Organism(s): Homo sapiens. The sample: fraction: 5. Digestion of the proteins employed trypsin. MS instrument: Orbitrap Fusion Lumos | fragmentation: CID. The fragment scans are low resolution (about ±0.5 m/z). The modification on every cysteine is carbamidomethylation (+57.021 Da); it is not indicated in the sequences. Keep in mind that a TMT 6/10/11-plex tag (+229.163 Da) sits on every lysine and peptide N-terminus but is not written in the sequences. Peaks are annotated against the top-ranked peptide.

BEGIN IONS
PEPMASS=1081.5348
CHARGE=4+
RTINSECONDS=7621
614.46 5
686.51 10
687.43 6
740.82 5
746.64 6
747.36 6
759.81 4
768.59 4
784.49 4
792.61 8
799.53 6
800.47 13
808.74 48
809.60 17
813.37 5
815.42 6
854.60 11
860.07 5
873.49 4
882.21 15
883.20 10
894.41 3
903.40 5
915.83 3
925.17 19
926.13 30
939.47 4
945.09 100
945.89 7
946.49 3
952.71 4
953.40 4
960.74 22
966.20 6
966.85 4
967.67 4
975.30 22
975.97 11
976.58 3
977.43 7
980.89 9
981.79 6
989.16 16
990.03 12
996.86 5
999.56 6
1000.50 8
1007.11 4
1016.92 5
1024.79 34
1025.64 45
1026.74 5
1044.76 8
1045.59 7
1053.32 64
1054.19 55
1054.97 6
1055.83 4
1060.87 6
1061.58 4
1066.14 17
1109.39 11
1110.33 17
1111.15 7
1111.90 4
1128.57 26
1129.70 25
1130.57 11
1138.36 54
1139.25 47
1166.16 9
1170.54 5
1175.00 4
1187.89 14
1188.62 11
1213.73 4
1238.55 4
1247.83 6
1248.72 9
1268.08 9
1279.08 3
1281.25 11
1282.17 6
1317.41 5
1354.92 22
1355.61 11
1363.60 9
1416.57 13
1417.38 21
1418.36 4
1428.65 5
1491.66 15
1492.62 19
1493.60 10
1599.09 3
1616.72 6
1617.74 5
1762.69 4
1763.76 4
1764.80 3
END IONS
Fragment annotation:
686.51	y3
815.42	y4
1491.66	y10
925.17	y11²⁺
989.16	y12²⁺
1187.89	y17²⁺
813.37	b5
999.56	b7
1128.57	b8
808.74	b12²⁺
1024.79	b15²⁺
1416.57	b21²⁺
1053.32	b16²⁺ or y14²⁺
1109.39	y15²⁺ or b17²⁺
1138.36	y16²⁺ or b18²⁺
Matches:
* QVINEGEEPENFFWVGIGAQKPYDDDAEYM(ox)K isolated at M+1 (0.40)
* QVINEGEEPEN(deam)FFWVGIGAQKPYDDDAEYM(ox)K (0.20)
* QVIN(deam)EGEEPENFFWVGIGAQKPYDDDAEYM(ox)K (0.15)
* Q(deam)VINEGEEPENFFWVGIGAQKPYDDDAEYM(ox)K (0.05)
Neutral mass: 4322.110 Da (M+1 peak)